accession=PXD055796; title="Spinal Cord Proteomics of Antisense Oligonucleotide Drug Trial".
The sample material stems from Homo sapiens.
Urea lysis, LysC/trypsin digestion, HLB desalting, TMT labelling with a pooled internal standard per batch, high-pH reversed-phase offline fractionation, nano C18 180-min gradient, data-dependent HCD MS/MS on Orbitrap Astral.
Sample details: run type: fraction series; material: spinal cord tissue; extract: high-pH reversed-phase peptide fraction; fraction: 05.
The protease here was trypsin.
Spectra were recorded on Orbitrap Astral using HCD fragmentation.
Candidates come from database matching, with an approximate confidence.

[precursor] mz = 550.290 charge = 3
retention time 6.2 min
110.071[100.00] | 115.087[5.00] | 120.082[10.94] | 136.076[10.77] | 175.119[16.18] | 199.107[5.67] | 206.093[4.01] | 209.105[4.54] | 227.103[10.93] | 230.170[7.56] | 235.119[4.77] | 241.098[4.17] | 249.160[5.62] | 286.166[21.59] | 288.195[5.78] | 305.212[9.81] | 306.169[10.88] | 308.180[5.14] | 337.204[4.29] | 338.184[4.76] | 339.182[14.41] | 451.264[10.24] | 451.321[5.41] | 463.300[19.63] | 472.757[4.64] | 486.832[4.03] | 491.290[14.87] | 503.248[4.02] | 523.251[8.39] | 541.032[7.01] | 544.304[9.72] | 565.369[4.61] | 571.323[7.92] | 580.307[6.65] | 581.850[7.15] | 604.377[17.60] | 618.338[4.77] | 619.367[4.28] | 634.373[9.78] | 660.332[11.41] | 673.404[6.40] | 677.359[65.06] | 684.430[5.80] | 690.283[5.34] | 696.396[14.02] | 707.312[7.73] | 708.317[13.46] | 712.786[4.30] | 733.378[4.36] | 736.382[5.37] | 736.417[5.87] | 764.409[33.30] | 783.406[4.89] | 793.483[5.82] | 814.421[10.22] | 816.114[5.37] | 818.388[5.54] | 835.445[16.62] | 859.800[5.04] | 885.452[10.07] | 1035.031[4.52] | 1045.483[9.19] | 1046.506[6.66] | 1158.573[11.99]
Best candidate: [TMTpro]-WLC[Carbamidomethyl]AHPELYR
Assignment confidence: high
Calculated mass: 1647.8516 Da
Share of listed intensity explained: 63%
Source protein: Paladin (PALD1, Q9ULE6)
Position in protein: 453-462
Taxon: Homo sapiens
Order taken from the database: none
Peak assignments: 175.119 is y1; 338.184 is y2; 451.264 is y3; 580.307 is y4; 677.359 is y5; 339.182 is y5^2; 814.421 is y6; 885.452 is y7; 1045.483 is y8; 523.251 is y8^2; 1158.573 is y9; 491.290 is b1; 604.377 is b2; 764.409 is b3; 835.445 is b4; 660.332 is y5-NH3; 463.300 is a1; 736.417 is a3; 199.107 is internal PE-CO; 209.105 is internal AH; 227.103 is internal PE; 235.119 is internal HP; 503.248 is internal PELY; 110.071 is immonium H; 136.076 is immonium Y; 305.212 is whole tag